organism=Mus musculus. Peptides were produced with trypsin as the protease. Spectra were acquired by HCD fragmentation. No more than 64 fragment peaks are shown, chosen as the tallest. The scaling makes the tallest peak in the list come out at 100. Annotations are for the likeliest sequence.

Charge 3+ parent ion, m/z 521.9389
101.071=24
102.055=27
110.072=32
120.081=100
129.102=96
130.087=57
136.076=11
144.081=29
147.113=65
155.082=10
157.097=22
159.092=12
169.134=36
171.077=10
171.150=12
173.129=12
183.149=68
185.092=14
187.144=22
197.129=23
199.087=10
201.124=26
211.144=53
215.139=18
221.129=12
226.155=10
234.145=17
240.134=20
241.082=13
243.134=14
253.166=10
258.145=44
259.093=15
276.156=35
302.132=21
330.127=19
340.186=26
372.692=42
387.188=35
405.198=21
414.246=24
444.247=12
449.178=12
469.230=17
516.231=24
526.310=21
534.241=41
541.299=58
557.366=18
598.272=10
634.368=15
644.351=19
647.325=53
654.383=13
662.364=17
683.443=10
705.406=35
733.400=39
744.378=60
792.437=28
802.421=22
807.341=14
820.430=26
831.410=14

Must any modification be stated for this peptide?
No modification to report.

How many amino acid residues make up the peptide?
Length: 14 residues.

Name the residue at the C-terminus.
K, lysine.

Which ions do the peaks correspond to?
- 147.113: y1 +K
- 276.156: y2 +E
- 405.198: y3 +E
- 534.241: y4 +E
- 647.325: y5 +L
- 744.378: y6 +P
- 372.692: y6++
- 831.410: y7 +S
- 258.145: b3 +GSL
- 414.246: b4 +R
- 662.364: b6 +FT
- 733.400: b7 +A
- 820.430: b8 +S
- 129.102: y1-H2O
- 130.087: y1-NH3
- 387.188: y3-H2O
- 516.231: y4-H2O
- 240.134: b3-H2O
- 644.351: b6-H2O
- 802.421: b8-H2O
- 634.368: a6
- 705.406: a7
- 792.437: a8
- 157.097: internal SP-CO
- 173.129: internal SL-CO
- 183.149: internal PL-CO
- 185.092: internal SP
- 201.124: internal SL
- 211.144: internal PL
- 215.139: internal LE-CO
- 241.082: internal EE-H2O
- 243.134: internal LE
- 259.093: internal EE
- 340.186: internal PLE
- 469.230: internal PLEE
- 598.272: internal PLEEE
- 102.055: imm(E)
- 120.081: imm(F)

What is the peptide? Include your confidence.
GSLRFTASPLEEEK, 0.99

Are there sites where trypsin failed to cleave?
Yes; the enzyme missed 1, after R4.

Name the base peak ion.
What appears at m/z 120.081 is imm(F), namely the immonium ion of phenylalanine.

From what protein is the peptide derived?
Biliverdin reductase A (Blvra, Q9CY64), residues 147 to 160.